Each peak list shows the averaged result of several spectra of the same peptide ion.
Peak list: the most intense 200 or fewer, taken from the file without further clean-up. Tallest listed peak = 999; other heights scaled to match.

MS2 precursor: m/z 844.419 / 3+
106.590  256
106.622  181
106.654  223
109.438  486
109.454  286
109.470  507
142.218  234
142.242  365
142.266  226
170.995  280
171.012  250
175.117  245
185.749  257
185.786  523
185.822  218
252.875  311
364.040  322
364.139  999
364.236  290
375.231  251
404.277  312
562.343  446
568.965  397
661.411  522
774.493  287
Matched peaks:
175.117,y1 +R
375.231,y3 +LS
404.277,b1 +(+304.21)-V
562.343,b3 +SA
661.411,b4 +V
774.493,b5 +L
Peptide: (+304.21)-VSAVLFDMDGVLC(+57.02)NSEDLSR [90%]
Elemental formula: C100[13C]7H175N28[15N]O37S2; Theoretical neutral mass: 2530.2350 Da; Explained intensity: 24%; Bond coverage: 6 of 19; Species: Arabidopsis thaliana

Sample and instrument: The sample was prepared from Arabidopsis thaliana. The data were collected using HCD fragmentation.